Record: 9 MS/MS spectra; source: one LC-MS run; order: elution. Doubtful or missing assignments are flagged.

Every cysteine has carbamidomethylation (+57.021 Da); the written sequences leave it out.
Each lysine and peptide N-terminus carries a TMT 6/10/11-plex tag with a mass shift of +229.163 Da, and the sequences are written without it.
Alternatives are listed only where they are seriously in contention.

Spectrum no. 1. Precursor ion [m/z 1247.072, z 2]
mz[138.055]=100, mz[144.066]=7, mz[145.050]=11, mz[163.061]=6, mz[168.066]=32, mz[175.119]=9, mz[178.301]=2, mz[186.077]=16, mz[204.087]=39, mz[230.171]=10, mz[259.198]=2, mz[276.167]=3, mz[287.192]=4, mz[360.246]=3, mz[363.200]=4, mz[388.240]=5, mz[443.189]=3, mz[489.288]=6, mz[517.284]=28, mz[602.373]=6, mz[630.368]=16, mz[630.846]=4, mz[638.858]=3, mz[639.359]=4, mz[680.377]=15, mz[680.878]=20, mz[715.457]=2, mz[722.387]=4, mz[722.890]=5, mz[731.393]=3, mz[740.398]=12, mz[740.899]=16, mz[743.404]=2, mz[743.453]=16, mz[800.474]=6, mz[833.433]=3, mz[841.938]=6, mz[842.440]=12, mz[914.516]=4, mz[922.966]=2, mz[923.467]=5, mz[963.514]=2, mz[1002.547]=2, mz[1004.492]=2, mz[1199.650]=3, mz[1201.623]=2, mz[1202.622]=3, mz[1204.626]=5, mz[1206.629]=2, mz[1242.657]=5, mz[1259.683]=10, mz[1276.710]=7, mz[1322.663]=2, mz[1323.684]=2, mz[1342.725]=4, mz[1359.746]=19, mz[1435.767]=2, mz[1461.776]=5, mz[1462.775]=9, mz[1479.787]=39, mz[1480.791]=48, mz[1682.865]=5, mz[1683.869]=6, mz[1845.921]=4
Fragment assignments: oxonium HexNAc fragment = 138.055, Y1 M+1 = 1480.791, Y1 = 1479.787, oxonium HexNAc = 204.087, oxonium HexNAc-2H2O = 168.066, b3 = 517.284, oxonium HexNAc-H2O = 186.077, b4 = 630.368, Y1++ M+1 = 740.899, b5 = 743.453, Y2++ M+1 = 842.440, Y1++ = 740.398, tag ion = 230.171, y1 = 175.119, Y0 = 1276.710, oxonium HexNAc fragment = 144.066, a3 = 489.288, Y2++ = 841.938, Y2 M+1 = 1683.869, b6 = 800.474, a4 = 602.373, Y2 = 1682.865, b2 = 388.240, Y3++ M+1 = 923.467, y3 = 363.200, b7 = 914.516, b1 = 287.192, Y0++ M+1 = 639.359, a2 = 360.246, Y0++ = 638.858, y2 = 276.167, Y3++ = 922.966, a5 = 715.457, a1 = 259.198, y7-NH3 = 743.404
Assignment: GTEILGN[+1216.4229]STR
Confidence: 90%
Lower-ranked matches: -
Modified residues: an N-glycan of composition HexNAc2Hex5 on N7; Matched intensity: 75%; Bonds covered: 9 of 9; From protein: Contactin-2 (Cntn2, Q61330); Organism: Mus musculus; Measured neutral mass: 2492.129 Da

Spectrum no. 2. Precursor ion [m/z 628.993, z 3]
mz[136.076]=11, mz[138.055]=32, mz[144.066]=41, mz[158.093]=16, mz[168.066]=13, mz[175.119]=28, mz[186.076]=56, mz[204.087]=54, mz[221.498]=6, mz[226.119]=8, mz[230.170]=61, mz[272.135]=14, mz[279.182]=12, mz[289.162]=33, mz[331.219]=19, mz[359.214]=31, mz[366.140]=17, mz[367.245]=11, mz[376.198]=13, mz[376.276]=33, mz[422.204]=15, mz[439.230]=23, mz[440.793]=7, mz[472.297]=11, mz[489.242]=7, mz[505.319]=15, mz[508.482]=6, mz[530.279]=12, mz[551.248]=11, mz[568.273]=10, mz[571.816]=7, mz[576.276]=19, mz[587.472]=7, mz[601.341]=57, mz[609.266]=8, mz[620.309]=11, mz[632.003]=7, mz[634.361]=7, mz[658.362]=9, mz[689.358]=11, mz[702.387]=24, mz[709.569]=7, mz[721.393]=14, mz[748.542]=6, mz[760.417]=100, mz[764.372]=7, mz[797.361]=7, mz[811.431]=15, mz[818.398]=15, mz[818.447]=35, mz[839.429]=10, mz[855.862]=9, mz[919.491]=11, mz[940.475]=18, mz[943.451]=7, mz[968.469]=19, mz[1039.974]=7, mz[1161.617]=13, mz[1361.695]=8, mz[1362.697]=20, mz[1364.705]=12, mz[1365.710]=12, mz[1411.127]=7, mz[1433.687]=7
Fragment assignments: Y0++ = 760.417, tag ion = 230.170, b3 = 601.341, oxonium HexNAc-H2O = 186.076, oxonium HexNAc = 204.087, oxonium HexNAc fragment = 144.066, y5 = 818.447, y1 = 376.276, oxonium HexNAc fragment = 138.055, b1 = 359.214, b4 = 702.387, a1 = 331.219, oxonium HexHexNAc = 366.140, y2 = 505.319, y4 = 721.393, oxonium HexNAc-2H2O = 168.066, y8 = 1161.617, y6 = 919.491, b2 = 472.297, y3 = 634.361
Assignment: ELETPSEEK plus O-linked sugar of composition HexNAc1Hex1 (+365.132 Da), site not determined
Confidence: 90%
Lower-ranked matches: -
Measured neutral mass: 1883.957 Da

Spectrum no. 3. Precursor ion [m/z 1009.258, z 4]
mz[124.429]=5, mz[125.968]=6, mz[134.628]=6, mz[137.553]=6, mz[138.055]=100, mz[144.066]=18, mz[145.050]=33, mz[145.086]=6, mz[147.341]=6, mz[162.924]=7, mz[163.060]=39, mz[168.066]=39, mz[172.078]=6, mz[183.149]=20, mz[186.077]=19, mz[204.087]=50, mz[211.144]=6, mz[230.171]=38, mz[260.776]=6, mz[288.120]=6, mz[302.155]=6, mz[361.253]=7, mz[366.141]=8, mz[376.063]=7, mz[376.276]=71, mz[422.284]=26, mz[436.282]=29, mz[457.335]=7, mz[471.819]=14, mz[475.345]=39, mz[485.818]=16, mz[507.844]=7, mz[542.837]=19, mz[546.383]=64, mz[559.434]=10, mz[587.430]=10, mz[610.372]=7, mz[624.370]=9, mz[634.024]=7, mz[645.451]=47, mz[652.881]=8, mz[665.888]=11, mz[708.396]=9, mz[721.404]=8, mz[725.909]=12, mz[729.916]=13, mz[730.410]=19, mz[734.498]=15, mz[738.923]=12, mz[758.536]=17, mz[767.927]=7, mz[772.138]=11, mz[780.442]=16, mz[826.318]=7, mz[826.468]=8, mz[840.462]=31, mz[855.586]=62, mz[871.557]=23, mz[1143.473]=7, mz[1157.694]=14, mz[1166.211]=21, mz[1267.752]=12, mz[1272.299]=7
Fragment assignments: oxonium HexNAc fragment = 138.055, y1 = 376.276, y3 = 546.383, y6 = 855.586, oxonium HexNAc = 204.087, y4 = 645.451, oxonium HexNAc-2H2O = 168.066, y2 = 475.345, tag ion = 230.171, b3++ = 436.282, b3 = 871.557, Y0++ = 1166.211, int PL-CO = 183.149, b8-NH3++ = 730.410, b5++ = 542.837, oxonium HexNAc-H2O = 186.077, oxonium HexNAc fragment = 144.066, y5 = 758.536, b4++ = 485.818, b2 = 734.498, b8-H2O++ = 729.916, Y1++ = 1267.752, b8++ = 738.923, b7-H2O++ = 665.888, a1 = 559.434, b1 = 587.430, b6++ = 624.370, oxonium HexHexNAc = 366.141, y2-H2O = 457.335, int PL = 211.144
Assignment: KFHVN[+1702.5813]YTQPLVAVK
Confidence: 90%
Lower-ranked matches: -
Modified residues: an N-glycan of composition HexNAc2Hex8 on N5; Matched intensity: 70%; Bonds covered: 12 of 13; From protein: Sodium/potassium-transporting ATPase subunit beta-2 (Atp1b2, P14231); Organism: Mus musculus; Measured neutral mass: 4033.003 Da

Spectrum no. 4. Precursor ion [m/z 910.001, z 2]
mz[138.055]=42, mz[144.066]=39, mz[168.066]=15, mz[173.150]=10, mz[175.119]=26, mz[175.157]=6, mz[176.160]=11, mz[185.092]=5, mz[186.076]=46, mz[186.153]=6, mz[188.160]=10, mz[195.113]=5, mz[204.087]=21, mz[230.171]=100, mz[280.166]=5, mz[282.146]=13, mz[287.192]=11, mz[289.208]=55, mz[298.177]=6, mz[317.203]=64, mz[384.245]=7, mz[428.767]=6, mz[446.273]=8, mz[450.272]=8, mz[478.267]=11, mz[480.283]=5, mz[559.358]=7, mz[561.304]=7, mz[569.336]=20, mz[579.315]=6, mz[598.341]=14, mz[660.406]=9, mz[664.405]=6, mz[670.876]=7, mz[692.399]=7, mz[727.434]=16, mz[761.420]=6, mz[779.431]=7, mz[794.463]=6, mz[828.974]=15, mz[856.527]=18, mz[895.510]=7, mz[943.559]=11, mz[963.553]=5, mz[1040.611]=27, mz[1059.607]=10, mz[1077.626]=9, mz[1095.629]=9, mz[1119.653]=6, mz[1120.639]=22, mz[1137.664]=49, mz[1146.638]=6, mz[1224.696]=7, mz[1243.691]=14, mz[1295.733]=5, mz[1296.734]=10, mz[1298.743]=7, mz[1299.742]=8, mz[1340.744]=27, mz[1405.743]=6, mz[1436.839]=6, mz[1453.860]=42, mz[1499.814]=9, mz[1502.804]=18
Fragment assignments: tag ion = 230.171, b1 = 317.203, a1 = 289.208, y11 = 1137.664, oxonium HexNAc-H2O = 186.076, oxonium HexNAc fragment = 138.055, Y0 = 1453.860, oxonium HexNAc fragment = 144.066, y10 = 1040.611, y1 = 175.119, y11-NH3 = 1120.639, oxonium HexNAc = 204.087, y11++ = 569.336, y8 = 856.527, Y0++ = 727.434, Y1++ = 828.974, oxonium HexNAc-2H2O = 168.066, b4 = 598.341, int PPS = 282.146, int PPSPV = 478.267, y9 = 943.559, y6 = 660.406, b9 = 1095.629, b9-H2O = 1077.626, y4 = 446.273, y5 = 559.358, b7 = 895.510, b6 = 794.463, y8++ = 428.767, int PVT = 298.177, y11-H2O = 1119.653, int PPSPVT = 579.315, int PS = 185.092, int PVT-H2O = 280.166, int PP = 195.113
Assignment: SPPSPVTLSIAR + O-linked sugar of composition HexNAc1Hex1 (+365.132 Da) (site open)
Confidence: 90%
Lower-ranked matches: -
Measured neutral mass: 1817.987 Da

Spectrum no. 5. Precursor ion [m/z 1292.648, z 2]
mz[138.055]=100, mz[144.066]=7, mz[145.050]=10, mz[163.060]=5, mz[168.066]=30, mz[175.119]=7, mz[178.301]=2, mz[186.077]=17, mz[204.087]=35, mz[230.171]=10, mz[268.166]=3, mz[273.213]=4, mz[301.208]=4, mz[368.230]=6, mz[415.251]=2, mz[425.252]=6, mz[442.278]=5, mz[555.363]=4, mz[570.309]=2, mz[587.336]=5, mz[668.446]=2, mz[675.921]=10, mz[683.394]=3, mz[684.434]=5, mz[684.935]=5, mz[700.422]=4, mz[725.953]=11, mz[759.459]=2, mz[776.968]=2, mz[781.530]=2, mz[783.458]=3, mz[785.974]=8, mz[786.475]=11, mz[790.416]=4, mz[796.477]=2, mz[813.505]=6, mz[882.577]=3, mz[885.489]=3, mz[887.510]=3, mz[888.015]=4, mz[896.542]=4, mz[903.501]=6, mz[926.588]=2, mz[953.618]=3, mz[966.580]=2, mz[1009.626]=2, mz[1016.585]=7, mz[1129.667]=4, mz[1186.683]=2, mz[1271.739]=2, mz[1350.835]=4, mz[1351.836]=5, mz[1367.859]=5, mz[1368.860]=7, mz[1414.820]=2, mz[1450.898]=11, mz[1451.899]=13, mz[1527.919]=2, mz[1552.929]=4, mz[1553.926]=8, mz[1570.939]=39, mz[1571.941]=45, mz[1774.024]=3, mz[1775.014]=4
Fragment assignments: oxonium HexNAc fragment = 138.055, Y1 M+1 = 1571.941, Y1 = 1570.939, oxonium HexNAc = 204.087, oxonium HexNAc-2H2O = 168.066, oxonium HexNAc-H2O = 186.077, Y1++ M+1 = 786.475, tag ion = 230.171, Y1++ = 785.974, oxonium HexNAc fragment = 144.066, Y0 M+1 = 1368.860, y1 = 175.119, y4-NH3 = 425.252, y3-NH3 = 368.230, b6 = 813.505, Y0 = 1367.859, y4 = 442.278, Y0++ M+1 = 684.935, Y0++ = 684.434, b4 = 587.336, b1 = 301.208, Y2++ M+1 = 888.015, a1 = 273.213, Y2 M+1 = 1775.014, y5 = 555.363, b5 = 700.422, y9 = 953.618, Y2++ = 887.510, y8 = 882.577, Y2 = 1774.024, b5-NH3 = 683.394, int LGP = 268.166, b2 = 415.251, y6 = 668.446, b6-NH3 = 796.477, y7 = 781.530, b8-NH3 = 966.580, b4-NH3 = 570.309, b7 = 926.588
Assignment: AN[+1216.4229]ATLLLGPLR
Confidence: 90%
Lower-ranked matches: -
Modified residues: an N-glycan of composition HexNAc2Hex5 on N2; Matched intensity: 77%; Bonds covered: 8 of 10; From protein: Neurocan core protein (Ncan, P55066); Organism: Mus musculus; Measured neutral mass: 2583.281 Da

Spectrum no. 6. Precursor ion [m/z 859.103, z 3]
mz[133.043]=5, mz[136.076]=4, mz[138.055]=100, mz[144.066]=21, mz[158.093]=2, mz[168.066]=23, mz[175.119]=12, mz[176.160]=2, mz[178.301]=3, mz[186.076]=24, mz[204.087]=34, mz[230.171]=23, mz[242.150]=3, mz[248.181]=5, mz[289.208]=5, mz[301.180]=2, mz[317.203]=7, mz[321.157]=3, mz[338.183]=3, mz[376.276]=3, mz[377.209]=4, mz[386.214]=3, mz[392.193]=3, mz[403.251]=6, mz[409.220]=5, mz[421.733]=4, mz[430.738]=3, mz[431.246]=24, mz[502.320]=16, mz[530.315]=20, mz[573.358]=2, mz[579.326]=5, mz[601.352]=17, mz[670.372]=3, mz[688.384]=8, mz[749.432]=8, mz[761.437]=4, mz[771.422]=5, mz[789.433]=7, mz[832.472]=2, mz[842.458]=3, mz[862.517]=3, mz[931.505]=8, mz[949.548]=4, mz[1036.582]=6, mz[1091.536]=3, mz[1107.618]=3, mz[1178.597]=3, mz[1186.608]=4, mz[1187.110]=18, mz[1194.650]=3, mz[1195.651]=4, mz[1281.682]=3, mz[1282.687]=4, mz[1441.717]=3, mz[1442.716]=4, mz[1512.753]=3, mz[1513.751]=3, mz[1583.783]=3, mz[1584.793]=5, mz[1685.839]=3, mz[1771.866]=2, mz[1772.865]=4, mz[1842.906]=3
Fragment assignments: oxonium HexNAc fragment = 138.055, oxonium HexNAc = 204.087, b2 = 431.246, oxonium HexNAc-H2O = 186.076, tag ion = 230.171, oxonium HexNAc-2H2O = 168.066, oxonium HexNAc fragment = 144.066, b3 = 530.315, b4 = 601.352, a3 = 502.320, y1 = 175.119, b5 = 688.384, b8 = 931.505, y7 = 749.432, b1 = 317.203, b6 = 789.433, a2 = 403.251, y10 = 1036.582, y3 = 409.220, a1 = 289.208, y5 = 579.326, b6-H2O = 771.422, y16 M+1 = 1584.793, immonium C(cam) = 133.043, y14 M+1 = 1442.716, Y0++ = 1186.608, y9 = 949.548, immonium Y = 136.076, y18 M+1 = 1772.865, a6 = 761.437, y12 M+1 = 1195.651, y15 M+1 = 1513.751, y12 = 1194.650, y2-NH3 = 321.157, b5-H2O = 670.372, y11 = 1107.618, y15 = 1512.753, y14 = 1441.717, b7-H2O = 842.458, y2 = 338.183, y19 = 1842.906, b9 = 1091.536, y8 = 862.517, int GLA = 242.150, y13 = 1281.682, y3-NH3 = 392.193, y16 = 1583.783, a4 = 573.358, y1-NH3 = 158.093, y18 = 1771.866
Assignment: SNVASTAACSSASSLGLGLAYR plus O-linked sugar of composition HexNAc1 (+203.079 Da), site not determined
Confidence: 90%
Lower-ranked matches: -
Measured neutral mass: 2574.287 Da

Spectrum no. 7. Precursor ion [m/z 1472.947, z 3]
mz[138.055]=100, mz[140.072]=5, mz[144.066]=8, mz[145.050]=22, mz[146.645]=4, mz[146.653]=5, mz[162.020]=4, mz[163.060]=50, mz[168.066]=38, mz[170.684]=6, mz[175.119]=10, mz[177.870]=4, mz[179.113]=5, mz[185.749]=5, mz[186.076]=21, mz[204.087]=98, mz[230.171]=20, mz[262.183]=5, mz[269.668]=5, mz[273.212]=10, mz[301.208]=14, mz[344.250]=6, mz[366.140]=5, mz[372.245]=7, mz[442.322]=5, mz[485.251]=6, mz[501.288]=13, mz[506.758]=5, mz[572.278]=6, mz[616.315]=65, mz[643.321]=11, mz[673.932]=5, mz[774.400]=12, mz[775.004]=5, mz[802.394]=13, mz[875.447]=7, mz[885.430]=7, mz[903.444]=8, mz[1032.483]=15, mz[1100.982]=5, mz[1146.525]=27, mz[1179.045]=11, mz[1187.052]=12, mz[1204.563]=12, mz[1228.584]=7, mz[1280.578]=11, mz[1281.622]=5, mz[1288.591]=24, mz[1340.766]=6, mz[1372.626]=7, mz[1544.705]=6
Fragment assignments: oxonium HexNAc fragment = 138.055, oxonium HexNAc = 204.087, b4 = 616.315, oxonium HexNAc-2H2O = 168.066, b8 = 1146.525, Y1++ = 1288.591, oxonium HexNAc-H2O = 186.076, tag ion = 230.171, b7 = 1032.483, b1 = 301.208, b5 = 802.394, b3 = 501.288, a5 = 774.400, Y0++ = 1187.052, y5 = 643.321, y1 = 175.119, a1 = 273.212, b6 = 903.444, oxonium HexNAc fragment = 144.066, a6 = 875.447, b10 = 1372.626, b6-H2O = 885.430, b2 = 372.245, y4 = 572.278, a2 = 344.250, y3 = 485.251, oxonium HexHexNAc = 366.140
Assignment: AAEDWTENPEPFNASFYR carrying about 2044 Da of N-glycan of unsettled composition
Confidence: 90%
Lower-ranked matches: -
Measured neutral mass: 4415.819 Da

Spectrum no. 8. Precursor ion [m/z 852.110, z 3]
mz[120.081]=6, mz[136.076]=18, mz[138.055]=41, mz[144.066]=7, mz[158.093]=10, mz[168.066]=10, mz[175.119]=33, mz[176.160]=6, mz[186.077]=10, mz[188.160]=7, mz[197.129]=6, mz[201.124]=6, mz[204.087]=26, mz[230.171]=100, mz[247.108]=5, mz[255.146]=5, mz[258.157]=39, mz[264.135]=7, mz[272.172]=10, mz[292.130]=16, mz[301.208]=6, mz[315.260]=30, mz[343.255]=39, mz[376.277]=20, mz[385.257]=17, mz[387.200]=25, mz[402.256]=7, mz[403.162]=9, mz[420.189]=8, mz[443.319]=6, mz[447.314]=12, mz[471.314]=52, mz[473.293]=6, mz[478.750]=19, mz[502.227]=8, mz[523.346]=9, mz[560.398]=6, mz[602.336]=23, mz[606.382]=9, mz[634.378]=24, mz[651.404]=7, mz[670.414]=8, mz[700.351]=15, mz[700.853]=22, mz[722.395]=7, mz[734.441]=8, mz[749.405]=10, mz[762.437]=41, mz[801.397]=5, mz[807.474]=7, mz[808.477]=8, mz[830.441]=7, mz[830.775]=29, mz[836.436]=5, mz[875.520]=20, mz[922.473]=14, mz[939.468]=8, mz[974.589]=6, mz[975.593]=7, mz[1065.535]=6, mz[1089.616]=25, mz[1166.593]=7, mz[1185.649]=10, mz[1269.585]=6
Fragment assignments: -
Assignment: unassigned
Measured neutral mass: 2553.308 Da

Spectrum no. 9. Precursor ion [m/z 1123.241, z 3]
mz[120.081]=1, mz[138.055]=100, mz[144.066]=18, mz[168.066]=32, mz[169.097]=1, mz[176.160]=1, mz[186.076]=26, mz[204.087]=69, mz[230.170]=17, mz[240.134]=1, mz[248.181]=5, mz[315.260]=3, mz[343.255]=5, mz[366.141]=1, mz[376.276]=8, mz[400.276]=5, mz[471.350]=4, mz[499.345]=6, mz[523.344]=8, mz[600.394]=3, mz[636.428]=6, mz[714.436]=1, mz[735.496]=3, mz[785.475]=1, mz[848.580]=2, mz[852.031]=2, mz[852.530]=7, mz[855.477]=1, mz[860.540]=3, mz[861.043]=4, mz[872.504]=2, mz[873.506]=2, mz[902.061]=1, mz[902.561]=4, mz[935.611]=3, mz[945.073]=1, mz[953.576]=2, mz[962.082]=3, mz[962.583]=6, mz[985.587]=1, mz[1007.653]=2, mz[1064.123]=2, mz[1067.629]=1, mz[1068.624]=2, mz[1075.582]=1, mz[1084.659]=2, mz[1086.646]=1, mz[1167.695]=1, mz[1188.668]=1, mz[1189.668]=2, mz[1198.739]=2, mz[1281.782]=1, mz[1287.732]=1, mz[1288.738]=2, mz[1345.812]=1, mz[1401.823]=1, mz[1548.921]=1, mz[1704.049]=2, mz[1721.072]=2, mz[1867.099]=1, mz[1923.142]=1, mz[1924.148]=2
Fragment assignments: oxonium HexNAc fragment = 138.055, oxonium HexNAc = 204.087, oxonium HexNAc-2H2O = 168.066, oxonium HexNAc-H2O = 186.076, oxonium HexNAc fragment = 144.066, tag ion = 230.170, y1 = 376.276, y2 = 523.344, y3 = 636.428, Y1++ M+1 = 962.583, b3 = 499.345, b2 = 400.276, b1 = 343.255, Y0++ M+1 = 861.043, a3 = 471.350, a1 = 315.260, y4 = 735.496, y6 = 935.611, Y1++ = 962.082, Y0++ = 860.540, b4 = 600.394, Y1 M+1 = 1924.148, b7 M+1 = 873.506, b9 = 1084.659, b7 = 872.504, y5 = 848.580, b7-NH3 = 855.477, Y1 = 1923.142, b5 = 714.436, b8 = 985.587, oxonium HexHexNAc = 366.141, b9-NH3 = 1067.629, b6 = 785.475, immonium F = 120.081
Assignment: LGVTNASLVLFK, glycosylated (about 1648 Da of glycan, composition uncertain)
Confidence: 90%
Lower-ranked matches: -
Measured neutral mass: 3366.701 Da

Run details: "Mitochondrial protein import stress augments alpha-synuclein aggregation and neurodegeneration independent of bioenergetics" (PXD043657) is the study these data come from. The material is from Mus musculus. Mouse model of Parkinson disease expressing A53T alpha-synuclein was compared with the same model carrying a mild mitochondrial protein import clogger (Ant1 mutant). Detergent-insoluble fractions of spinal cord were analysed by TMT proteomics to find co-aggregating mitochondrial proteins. The sample: material: spinal cord, Triton X-100 insoluble fraction; extract: 0.5% Triton X-100 insoluble fraction. The protease here was trypsin. The instrument used was Orbitrap Fusion Lumos.